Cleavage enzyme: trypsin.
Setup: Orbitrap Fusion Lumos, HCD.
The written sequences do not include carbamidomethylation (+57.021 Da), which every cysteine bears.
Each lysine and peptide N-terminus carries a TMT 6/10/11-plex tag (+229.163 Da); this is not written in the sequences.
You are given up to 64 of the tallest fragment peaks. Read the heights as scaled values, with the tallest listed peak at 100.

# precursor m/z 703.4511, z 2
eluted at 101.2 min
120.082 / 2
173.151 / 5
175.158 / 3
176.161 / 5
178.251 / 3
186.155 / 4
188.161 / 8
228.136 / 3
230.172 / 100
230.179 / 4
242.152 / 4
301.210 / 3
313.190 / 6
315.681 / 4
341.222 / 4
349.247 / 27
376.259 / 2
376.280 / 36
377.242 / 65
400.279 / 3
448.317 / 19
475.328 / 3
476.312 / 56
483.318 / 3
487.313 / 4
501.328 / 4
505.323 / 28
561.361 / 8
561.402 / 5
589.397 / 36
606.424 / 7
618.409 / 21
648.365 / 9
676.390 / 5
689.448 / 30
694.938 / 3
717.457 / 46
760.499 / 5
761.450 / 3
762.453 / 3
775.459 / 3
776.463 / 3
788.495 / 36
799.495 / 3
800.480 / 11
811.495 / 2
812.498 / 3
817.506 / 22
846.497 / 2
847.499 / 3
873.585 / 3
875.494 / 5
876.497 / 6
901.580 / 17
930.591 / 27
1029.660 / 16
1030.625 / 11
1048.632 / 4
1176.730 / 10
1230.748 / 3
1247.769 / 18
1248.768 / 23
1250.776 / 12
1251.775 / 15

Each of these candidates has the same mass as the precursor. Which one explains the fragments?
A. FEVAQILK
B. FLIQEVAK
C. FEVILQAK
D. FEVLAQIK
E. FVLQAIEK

Answer: E

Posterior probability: 99%
Fragment annotation: 230.172 [tag ion] | 377.242 [b1] | 476.312 [b2] | 717.457 [b4] | 589.397 [b3] | 788.495 [b5] | 376.280 [y1] | 689.448 [y4] | 505.323 [y2] | 349.247 [a1] | 930.591 [y6] | 817.506 [y5] | 618.409 [y3] | 448.317 [a2] | 901.580 [b6] | 1029.660 [y7] | 800.480 [y5-NH3] | 1030.625 [b7] | 313.190 [internal LQA] | 561.402 [a3] | 760.499 [a5] | 242.152 [internal LQ] | 341.222 [internal VLQ] | 487.313 [y2-H2O] | 799.495 [y5-H2O] | 873.585 [a6] | 694.938 [precursor-NH3++] | 120.082 [imm(F)]
Probably co-isolated: AVTM(+15.99)LNIASIAVDGQK [z=3] - 400.279 [b2] | 501.328 [b3] | 561.361 [y3] | 648.365 [b4] | 676.390 [y4] | 761.450 [b5] | 775.459 [y5] | 846.497 [y6] | 875.494 [b6]